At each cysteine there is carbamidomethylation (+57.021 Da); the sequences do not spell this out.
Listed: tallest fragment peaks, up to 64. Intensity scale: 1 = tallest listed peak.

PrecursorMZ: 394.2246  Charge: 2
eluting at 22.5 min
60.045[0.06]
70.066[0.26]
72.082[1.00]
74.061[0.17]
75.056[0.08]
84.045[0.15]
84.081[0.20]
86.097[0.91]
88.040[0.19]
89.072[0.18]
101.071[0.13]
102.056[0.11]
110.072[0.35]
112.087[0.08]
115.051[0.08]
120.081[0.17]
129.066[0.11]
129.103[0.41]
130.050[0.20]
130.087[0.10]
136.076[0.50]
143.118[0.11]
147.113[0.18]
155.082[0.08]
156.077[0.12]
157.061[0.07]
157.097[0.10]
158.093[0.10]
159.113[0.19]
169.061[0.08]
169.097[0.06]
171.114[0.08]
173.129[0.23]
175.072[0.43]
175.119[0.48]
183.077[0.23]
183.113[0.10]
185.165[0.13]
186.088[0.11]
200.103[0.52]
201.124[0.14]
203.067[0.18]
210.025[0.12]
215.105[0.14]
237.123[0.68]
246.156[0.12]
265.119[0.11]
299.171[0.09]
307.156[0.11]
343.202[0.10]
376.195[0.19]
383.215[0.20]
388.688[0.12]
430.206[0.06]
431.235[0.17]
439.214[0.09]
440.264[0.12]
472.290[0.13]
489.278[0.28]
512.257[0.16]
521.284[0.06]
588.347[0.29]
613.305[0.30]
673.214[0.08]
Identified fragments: 175.119 y1 +R, 246.156 y2 +A, 431.235 y5 +AGG, 157.097 b2 +VG, 158.093 y1-NH3, 129.103 a2, 186.088 internal-AGG, 299.171 internal-IAGG, 60.045 Imm-S, 72.082 Imm-V, 86.097 Imm-L/I, 112.087 Imm-R-NH3
Peptide matches:
- VGSIAGGAR, 0.70
- AQVLSGGR, 0.10
More than one sequence is compatible with the scan.
Observed mass: 786.435 Da

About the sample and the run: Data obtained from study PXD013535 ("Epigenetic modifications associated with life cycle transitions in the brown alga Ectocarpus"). Organism(s): Ectocarpus siliculosus. Sample details: strain: Ec32; material: histones from isolated nuclei; extract: acid-extracted histones, SDS-PAGE gel band, protease digest. The digest was prepared with trypsin. Mass spectrometer: Q Exactive HF-X. Fragmentation method: HCD.